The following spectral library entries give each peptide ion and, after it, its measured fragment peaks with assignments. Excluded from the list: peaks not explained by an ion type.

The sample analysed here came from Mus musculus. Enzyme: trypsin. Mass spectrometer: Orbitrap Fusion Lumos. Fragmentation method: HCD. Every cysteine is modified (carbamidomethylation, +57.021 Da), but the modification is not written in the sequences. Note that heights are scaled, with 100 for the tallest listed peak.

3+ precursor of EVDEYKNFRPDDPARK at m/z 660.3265
201.123 = 64 = a2
211.108 = 12 = b2-18
229.119 = 8 = b2
245.077 = 21 = DE internal
326.135 = 15 = b3-18
471.305 = 100 = y4
584.288 = 17 = y14^3
586.331 = 14 = y5
608.315 = 30 = y10^2
617.309 = 10 = y15^3
654.322 = 57 = precursor-18^3
672.363 = 23 = y11^2
745.837 = 21 = b12-18^2
753.894 = 27 = y12^2
798.407 = 12 = y7
818.415 = 16 = y13^2
867.420 = 9 = y14-17^2
875.928 = 57 = y14^2
Confidence in the match: near certain, 99%

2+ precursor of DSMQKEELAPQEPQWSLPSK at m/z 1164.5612
226.119 = 43 = PQ internal
234.145 = 24 = y2
260.108 = 16 = MQ internal
316.097 = 35 = b3-18
331.198 = 99 = y3
334.107 = 11 = b3
355.162 = 45 = PQE internal
412.199 = 24 = PQW internal
444.284 = 19 = y4
462.168 = 22 = b4
499.230 = 17 = PQWS internal
612.310 = 20 = PQWSL internal
701.290 = 27 = b6-18
719.306 = 29 = b6
820.347 = 12 = a7
848.349 = 21 = b7
942.501 = 70 = y8
961.431 = 15 = b8
1032.462 = 31 = b9
1071.531 = 12 = y9
1296.656 = 100 = y11
1367.706 = 25 = y12
Confidence in the match: near certain, 99%